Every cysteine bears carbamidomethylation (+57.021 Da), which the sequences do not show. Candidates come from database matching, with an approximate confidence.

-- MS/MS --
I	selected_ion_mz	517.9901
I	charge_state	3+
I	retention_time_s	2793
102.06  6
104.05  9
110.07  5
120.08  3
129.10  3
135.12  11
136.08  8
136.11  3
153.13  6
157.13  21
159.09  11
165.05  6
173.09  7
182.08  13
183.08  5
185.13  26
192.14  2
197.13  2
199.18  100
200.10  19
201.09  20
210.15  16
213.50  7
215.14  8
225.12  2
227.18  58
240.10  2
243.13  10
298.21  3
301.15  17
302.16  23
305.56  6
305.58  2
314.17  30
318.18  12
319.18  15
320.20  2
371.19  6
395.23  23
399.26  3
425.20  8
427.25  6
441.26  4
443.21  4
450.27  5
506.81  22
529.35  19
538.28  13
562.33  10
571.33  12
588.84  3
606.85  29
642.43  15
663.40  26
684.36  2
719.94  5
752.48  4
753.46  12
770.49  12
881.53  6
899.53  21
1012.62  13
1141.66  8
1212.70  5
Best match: ILLAELEQLK[+6.0201]GQGK[+6.0201]
Estimated confidence: 0.99
Modifications: a heavy SILAC label on K10 and a heavy SILAC label on K14 | Molecular formula: C57[13C]12H122N18O21 | Theoretical neutral mass: 1550.9435 Da | Precursor error: +3.2 ppm | Neutral mass: 1550.948 Da | Order taken from the database: G11-Q12
Interpreted peaks:
102.06: Imm-E
135.12: y1-H2O+
136.11: y1-NH3+
153.13: y1+
157.13: internal LA-CO
173.09: internal AE-CO
183.08: internal AE-H2O
185.13: internal LA
192.14: y2-H2O+
199.18: a2+
201.09: internal AE
210.15: y2+
215.14: internal EL-CO
225.12: internal EL-H2O
227.18: b2+
243.13: internal EL
298.21: internal LLA
314.17: internal LAE
320.20: y3-H2O+
371.19: internal LEQ
395.23: y4+
427.25: internal LLAE
441.26: y8-H2O++
443.21: internal AELE
450.27: y8++
506.81: y9++
529.35: y5+
562.33: y10-H2O++
571.33: y10++
606.85: y11++
642.43: y6+
663.40: y12++
719.94: y13++
753.46: y7-NH3+
770.49: y7+
881.53: y8-H2O+
899.53: y8+
1012.62: y9+
1141.66: y10+
1212.70: y11+

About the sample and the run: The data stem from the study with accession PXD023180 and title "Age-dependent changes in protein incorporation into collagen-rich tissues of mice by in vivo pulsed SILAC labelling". Source species: Mus musculus. Sample conditions: treatment: pulsed SILAC heavy lysine diet. The enzyme used for digestion was trypsin. Method used for fragmentation: HCD.